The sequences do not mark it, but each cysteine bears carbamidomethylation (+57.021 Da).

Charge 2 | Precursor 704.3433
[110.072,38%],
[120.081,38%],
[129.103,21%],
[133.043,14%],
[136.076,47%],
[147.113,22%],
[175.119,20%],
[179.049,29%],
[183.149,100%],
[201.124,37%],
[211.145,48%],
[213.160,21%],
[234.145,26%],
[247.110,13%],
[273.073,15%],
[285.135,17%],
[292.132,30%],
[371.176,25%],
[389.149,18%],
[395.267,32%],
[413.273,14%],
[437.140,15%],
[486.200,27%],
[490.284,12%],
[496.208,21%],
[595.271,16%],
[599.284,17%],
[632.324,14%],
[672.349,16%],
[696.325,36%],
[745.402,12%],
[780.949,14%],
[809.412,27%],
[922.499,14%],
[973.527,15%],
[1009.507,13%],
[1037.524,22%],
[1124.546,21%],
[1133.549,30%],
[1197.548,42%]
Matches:
1. PLCDLLTVM[Oxidation]DSK (99%)
Molecular formula: C59H102N14O21S2
Cleavages seen: 9 of 11
Peak annotations:
m/z 183.149: a2
m/z 211.145: b2
m/z 1197.548: y10
m/z 201.124: internal-TV
m/z 696.325: y6
m/z 1133.549: y10-64
m/z 486.200: b4
m/z 809.412: y7
m/z 234.145: y2
m/z 371.176: b3
m/z 147.113: y1
m/z 1037.524: y9
m/z 496.208: y4
m/z 129.103: y1-18
m/z 389.149: internal-LCD
m/z 599.284: b5
m/z 595.271: y5
m/z 672.349: precursor-64(2+)
m/z 973.527: y9-64
m/z 632.324: y6-64
m/z 922.499: y8
m/z 133.043: immonium C(cam)
m/z 247.110: internal-VM[Oxidation]

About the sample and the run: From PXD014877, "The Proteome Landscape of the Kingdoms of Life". The sample: organism: Gallus gallus; fraction: high-pH fraction 7. The protease here was trypsin. Tandem mass spectra were obtained on Q Exactive by means of HCD fragmentation.